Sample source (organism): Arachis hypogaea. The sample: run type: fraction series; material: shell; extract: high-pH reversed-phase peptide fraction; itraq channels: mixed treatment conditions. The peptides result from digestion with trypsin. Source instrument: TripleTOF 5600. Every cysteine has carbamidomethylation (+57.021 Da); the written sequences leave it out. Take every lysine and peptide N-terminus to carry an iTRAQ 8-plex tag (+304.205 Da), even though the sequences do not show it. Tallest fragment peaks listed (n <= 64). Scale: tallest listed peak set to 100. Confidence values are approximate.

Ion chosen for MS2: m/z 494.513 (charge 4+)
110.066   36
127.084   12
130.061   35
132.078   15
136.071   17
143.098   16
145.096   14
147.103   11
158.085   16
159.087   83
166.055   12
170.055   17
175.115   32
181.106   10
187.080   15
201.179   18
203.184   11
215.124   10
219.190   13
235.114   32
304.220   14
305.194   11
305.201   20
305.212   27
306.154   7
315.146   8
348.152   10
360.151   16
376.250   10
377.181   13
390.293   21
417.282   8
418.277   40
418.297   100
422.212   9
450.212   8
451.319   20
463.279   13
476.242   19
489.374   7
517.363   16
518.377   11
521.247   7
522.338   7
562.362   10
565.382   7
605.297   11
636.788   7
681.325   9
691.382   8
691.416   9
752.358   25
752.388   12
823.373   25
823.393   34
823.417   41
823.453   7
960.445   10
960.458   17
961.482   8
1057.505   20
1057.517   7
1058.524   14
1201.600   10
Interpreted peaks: 377.181 = y3 | 476.242 = y4 | 605.297 = y5 | 752.358 = y6 | 823.393 = y7 | 960.458 = y8 | 1057.505 = y9 | 418.297 = b1 | 517.363 = b2 | 360.151 = y3-NH3 | 489.374 = a2 | 306.154 = int(PHA) | 315.146 = int(WAG) | 305.212 = tag ion
Proposed peptide: IVWAGSPHAFEVSDR [99%]
Modified residues: only the fixed ones
Calculated mass: 1974.0266 Da
Matched intensity: 28%
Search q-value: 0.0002
Neutral mass: 1974.023 Da
Stretches of unproven order: W3-S6, S13-R15